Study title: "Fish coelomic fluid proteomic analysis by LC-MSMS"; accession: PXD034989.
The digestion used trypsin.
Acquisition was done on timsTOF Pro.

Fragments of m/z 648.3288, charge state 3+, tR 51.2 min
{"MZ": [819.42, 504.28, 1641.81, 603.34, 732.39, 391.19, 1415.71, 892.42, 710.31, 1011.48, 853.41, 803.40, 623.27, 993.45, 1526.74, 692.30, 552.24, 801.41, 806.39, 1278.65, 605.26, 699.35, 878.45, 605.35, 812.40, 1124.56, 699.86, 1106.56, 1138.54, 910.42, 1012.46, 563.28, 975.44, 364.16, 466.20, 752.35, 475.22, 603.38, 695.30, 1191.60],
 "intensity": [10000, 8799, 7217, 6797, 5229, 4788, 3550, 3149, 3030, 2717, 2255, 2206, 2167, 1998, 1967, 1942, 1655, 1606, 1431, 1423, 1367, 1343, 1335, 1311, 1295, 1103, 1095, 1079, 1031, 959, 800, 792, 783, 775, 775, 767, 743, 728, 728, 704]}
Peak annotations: y3+ +TDR = 391.19, y4+ +I = 504.28, y5+ +V = 603.34, y6+ +E = 732.39, y7+ +S = 819.42, y11+ = 1191.60, y12+ +S = 1278.65, y13+ +H = 1415.71, y15+ +PE = 1641.81, b7+ = 752.35, b8+ +T = 853.41, b10+ +AS = 1011.48, b11+ +L = 1124.56, y7-H2O+ = 801.41, y13-H2O++ = 699.35, y14-H2O+ = 1526.74, y15-H2O++ = 812.40, b10-H2O+ = 993.45, b11-H2O+ = 1106.56, internal PEH = 364.16, internal PEHST = 552.24, internal PEHSTA = 623.27
Match: STIPEHSTASLSEVITDR 0.99
Modifications: none
Calculated mass: 1941.9643 Da
Matched intensity: 74%
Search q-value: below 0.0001
Residues the ladder does not order: S1-I3, P4-E5, A9-S10, T16-R18